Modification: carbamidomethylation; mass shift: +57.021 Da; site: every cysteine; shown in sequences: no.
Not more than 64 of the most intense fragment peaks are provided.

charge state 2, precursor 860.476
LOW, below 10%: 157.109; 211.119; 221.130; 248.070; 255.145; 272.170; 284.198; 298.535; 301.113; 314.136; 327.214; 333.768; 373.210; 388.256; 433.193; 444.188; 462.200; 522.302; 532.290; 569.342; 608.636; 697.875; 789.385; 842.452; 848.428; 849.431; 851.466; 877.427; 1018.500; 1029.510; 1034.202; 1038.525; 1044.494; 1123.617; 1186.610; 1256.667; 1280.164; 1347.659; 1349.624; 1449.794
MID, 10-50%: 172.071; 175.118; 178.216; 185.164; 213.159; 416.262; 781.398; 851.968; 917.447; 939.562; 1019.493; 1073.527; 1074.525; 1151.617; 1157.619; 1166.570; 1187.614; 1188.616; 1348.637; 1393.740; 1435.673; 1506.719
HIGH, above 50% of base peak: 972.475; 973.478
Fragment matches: y_1-H2O (157.11); y_1 (175.12); b_2-NH3 (211.12); y_2-NH3 (255.15); y_2 (272.17); internal GAGD (301.11); b_3 (327.21); y_5 (569.34); b_9 (781.40); prec-H2O++ (851.47); prec-NH3++ (851.97); y_9 (939.56); b_12 (1038.53); a_13 (1123.62); b_13 (1151.62); y_15 (1393.74)
Match: RAVPGGAGDASVLPSLPR, probable
Modifications: none
Molecular formula: C74H126N24O23
Bonds covered: 6 of 17
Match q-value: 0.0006
Protein: Regulator of microtubule dynamics protein 3 (RMDN3, Q96TC7)
Organism: Homo sapiens
Precursor neutral mass: 1718.937 Da
Residues whose order the peaks leave open: R1-V3, P4-D9, A10-V12, P14-L16

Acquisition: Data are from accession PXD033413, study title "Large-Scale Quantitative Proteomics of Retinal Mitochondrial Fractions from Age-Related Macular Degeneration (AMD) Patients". Source organism: Homo sapiens. Conditions of this sample: material: retinal pigment epithelium, organelle-enriched fraction; clinical group: early AMD (Minnesota Grading System stage 2). Peptides were produced with trypsin as the protease. Measured on Orbitrap Fusion Lumos.